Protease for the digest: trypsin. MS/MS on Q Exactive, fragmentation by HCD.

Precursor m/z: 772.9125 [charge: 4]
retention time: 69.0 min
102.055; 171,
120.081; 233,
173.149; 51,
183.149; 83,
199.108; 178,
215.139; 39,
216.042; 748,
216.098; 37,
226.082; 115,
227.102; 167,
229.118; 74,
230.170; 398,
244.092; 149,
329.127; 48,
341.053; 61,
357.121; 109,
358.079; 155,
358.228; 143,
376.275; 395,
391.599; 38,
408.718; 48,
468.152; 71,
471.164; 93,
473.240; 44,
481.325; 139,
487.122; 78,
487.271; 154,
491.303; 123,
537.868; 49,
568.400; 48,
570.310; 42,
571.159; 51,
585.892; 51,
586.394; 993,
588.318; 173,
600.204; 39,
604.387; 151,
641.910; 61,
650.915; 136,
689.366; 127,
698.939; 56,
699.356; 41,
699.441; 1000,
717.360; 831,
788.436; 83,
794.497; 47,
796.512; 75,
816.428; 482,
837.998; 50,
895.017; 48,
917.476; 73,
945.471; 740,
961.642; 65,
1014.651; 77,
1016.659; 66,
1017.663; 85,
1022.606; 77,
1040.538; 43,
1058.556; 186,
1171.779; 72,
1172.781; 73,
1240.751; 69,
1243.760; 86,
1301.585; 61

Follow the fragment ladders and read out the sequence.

For the precursor at m/z 772.9125 in charge state 4+, the neutral mass is 3087.621 Da.

The y series is read from the C-terminus and starts from water plus a proton (19.018):
y1 376.275: +357.257 = K(+229.16)
y2 491.303: +115.028 = D
y3 604.387: +113.084 = L/I
y4 961.642: +357.255 = K(+229.16)
y6 1171.779: +210.137 = a mass that would fit L/I + P
From the last y ion to the whole peptide (MH+): 1916.85 = unidentified residues

From the N-terminus, the b series, with one proton (1.007) as its origin:
b1 358.228: +357.221 = Q with the terminal +229.16
b2 487.271: +129.043 = E
b3 588.318: +101.047 = T
b4 717.360: +129.042 = E
b5 816.428: +99.068 = V
b6 945.471: +129.043 = E
b7 1058.556: +113.085 = L/I
b8 1301.585: +243.029 = Y(+79.97)

Joining the ladders at b 1301.585 and y 1171.779: 616.27 = unidentified residues

Combined: [TMT6plex]-QETEVELY[Phospho]<616.27><210.137>K[TMT6plex]LDK[TMT6plex]. These steps give only the mass of each gap. Each L may be isoleucine.

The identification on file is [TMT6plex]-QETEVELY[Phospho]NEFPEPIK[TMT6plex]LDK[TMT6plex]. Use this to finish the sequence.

616.27 = NEFPE (calculated 616.249)
210.137 = PI (calculated 210.137)
Calculated mass 3087.603 Da; observed 3087.621 Da.

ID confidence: very strong, 99%
Peak annotations: 376.275 -> y(1), 491.303 -> y(2), 604.387 -> y(3), 961.642 -> y(4), 481.325 -> y(4)(2+), 537.868 -> y(5)(2+), 1171.779 -> y(6), 586.394 -> y(6)(2+), 650.915 -> y(7)(2+), 699.441 -> y(8)(2+), 358.228 -> b(1), 487.271 -> b(2), 588.318 -> b(3), 717.360 -> b(4), 816.428 -> b(5), 945.471 -> b(6), 1058.556 -> b(7), 1301.585 -> b(8), 641.910 -> y(7)-H2O(2+), 570.310 -> b(3)-H2O, 699.356 -> b(4)-H2O, 1040.538 -> b(7)-H2O, 689.366 -> a(4), 788.436 -> a(5), 917.476 -> a(6), 199.108 -> internal PE-CO, 216.098 -> internal NE-CO, 226.082 -> internal NE-H2O, 227.102 -> internal PE, 229.118 -> internal EV, 244.092 -> internal NE, 329.127 -> internal LY[Phospho]-CO, 357.121 -> internal LY[Phospho], 358.079 -> internal Y[Phospho]N, 471.164 -> internal LY[Phospho]N, 487.122 -> internal Y[Phospho]NE, 568.400 -> internal PIK[TMT6plex], 600.204 -> internal ELY[Phospho]N, 794.497 -> internal PEPIK[TMT6plex], 796.512 -> internal PIK[TMT6plex]LD, 102.055 -> E immonium, 120.081 -> F immonium, 216.042 -> Y(ph) immonium, 230.170 -> cleaved tag, 1172.781 -> y(6) M+1